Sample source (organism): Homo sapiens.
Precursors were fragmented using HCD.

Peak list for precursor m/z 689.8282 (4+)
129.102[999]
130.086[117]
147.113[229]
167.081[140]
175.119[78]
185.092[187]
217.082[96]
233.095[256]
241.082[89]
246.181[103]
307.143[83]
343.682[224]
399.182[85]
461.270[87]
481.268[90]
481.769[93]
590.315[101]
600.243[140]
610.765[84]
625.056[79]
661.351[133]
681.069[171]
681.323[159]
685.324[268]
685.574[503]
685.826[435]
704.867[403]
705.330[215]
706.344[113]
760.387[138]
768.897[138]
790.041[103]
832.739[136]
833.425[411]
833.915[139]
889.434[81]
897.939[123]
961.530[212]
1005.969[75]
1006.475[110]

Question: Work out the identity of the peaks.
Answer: 147.113 is y1 | 246.181 is y2 | 461.270 is y4 | 590.315 is y5 | 961.530 is y8 | 481.268 is y8(2+) | 661.351 is y12(2+) | 704.867 is y13(2+) | 768.897 is y14(2+) | 897.939 is y16(2+) | 1005.969 is y18(2+) | 790.041 is y21(3+) | 832.739 is y22(3+) | 129.102 is y1-H2O | 130.086 is y1-NH3 | 760.387 is y14-NH3(2+) | 889.434 is y16-NH3(2+) | 600.243 is b5-H2O | 233.095 is a2 | 685.324 is p-H2O(4+) | 685.574 is p-NH3(4+) | 217.082 is SE internal | 481.769 is y8(2+)+i | 685.826 is p-NH3(4+)+i | 1006.475 is y18(2+)+i

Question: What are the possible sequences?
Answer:
* EMKNDKSEEEQSSSSVKKDETNVK (confidence 0.99)

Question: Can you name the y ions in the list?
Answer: y1, y2, y4, y5, y8, y12, y13, y14, y16, y18, y21 and y22.

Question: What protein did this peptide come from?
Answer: Heterogeneous nuclear ribonucleoproteins C1/C2 (HNRNPC, P07910), residues 227 to 250.